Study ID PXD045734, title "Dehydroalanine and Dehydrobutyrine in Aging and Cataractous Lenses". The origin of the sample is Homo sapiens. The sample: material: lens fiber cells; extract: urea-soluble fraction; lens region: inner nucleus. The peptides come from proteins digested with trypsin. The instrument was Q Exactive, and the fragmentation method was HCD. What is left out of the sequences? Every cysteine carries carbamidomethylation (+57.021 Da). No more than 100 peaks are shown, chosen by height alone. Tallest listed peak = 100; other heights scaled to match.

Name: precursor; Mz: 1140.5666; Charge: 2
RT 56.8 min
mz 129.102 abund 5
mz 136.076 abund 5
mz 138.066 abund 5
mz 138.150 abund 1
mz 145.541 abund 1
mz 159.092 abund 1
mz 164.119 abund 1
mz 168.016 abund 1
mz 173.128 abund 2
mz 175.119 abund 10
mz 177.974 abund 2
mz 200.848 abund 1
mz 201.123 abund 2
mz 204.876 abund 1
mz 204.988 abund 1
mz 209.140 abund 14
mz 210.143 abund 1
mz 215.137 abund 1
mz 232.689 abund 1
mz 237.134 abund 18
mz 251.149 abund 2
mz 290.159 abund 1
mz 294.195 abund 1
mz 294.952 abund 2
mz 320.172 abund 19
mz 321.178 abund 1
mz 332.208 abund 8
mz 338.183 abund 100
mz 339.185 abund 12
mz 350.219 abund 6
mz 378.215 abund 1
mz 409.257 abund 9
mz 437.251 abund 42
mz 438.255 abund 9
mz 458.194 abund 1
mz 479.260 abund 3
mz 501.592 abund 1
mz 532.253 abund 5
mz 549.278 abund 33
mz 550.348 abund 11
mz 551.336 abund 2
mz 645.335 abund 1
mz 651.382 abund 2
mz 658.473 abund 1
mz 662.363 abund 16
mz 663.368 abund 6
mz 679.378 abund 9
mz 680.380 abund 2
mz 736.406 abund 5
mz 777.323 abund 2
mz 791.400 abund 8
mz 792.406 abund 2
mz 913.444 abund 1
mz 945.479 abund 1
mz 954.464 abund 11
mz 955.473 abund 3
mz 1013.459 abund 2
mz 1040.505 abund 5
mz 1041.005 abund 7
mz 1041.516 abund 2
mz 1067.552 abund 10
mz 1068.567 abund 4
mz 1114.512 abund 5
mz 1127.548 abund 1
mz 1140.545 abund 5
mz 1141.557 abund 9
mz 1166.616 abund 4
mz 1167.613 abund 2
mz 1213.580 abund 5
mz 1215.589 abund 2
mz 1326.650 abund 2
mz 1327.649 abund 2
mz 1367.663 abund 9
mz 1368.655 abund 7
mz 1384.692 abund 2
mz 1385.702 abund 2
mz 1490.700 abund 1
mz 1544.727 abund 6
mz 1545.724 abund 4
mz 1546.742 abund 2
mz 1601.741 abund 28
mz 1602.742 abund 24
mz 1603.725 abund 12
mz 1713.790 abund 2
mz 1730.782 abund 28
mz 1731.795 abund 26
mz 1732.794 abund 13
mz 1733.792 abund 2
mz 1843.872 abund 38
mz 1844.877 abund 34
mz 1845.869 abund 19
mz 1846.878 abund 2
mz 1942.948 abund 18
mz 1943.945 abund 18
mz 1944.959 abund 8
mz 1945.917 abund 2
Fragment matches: y1 (175.119), y4 (549.278), y5 (662.363), y6 (791.400), y7 (954.464), y8 (1067.552), y9 (1166.616), y10 (1384.692), y11 (1544.727), y12 (1601.741), y13 (1730.782), y14 (1843.872), y16++ (1040.505), b2 (201.123), b3 (338.183), b4 (437.251), b6 (679.378), b7 (736.406), b9 (1114.512), b10 (1213.580), b11 (1326.650), b16 (1942.948), y4-NH3 (532.253), y5-NH3 (645.335), y10-NH3 (1367.663), y14-H2O++ (913.444), b3-H2O (320.172), a2 (173.128), a4 (409.257), a6 (651.382), int. HV-CO (209.140), int. HV (237.134), int. LH (251.149), int. LHV (350.219), int. HVLE (479.260), imm. Y (136.076), imm. W (159.092), int. HV-CO isotope (210.143), b3-H2O isotope (321.178), b3 isotope (339.185), b4 isotope (438.255), y5 isotope (663.368), b6 isotope (680.380), y6 isotope (792.406), y7 isotope (955.473), y16++ isotope (1041.005), y9 isotope (1167.613), b11 isotope (1327.649), y10-NH3 isotope (1368.655), y10 isotope (1385.702), y11 isotope (1545.724), y12 isotope (1602.742), y13 isotope (1731.795), y13 2nd isotope (1732.794), y13 3rd isotope (1733.792), y14 isotope (1844.877), y14 2nd isotope (1845.869), y14 3rd isotope (1846.878), b16 isotope (1943.945), b16 2nd isotope (1944.959)
Hits:
1. SLHVLEGCW(diox)VLYELPNYR, strong
Modifications: dioxidation on W9 | Monoisotopic mass: 2279.1045 Da | Precursor error: +6.2 ppm | Share of listed intensity explained: 87% | From protein: Gamma-crystallin C (CRYGC, P07315) | Protein positions: 123-140 | Protein's organism: Homo sapiens | Observed mass: 2279.119 Da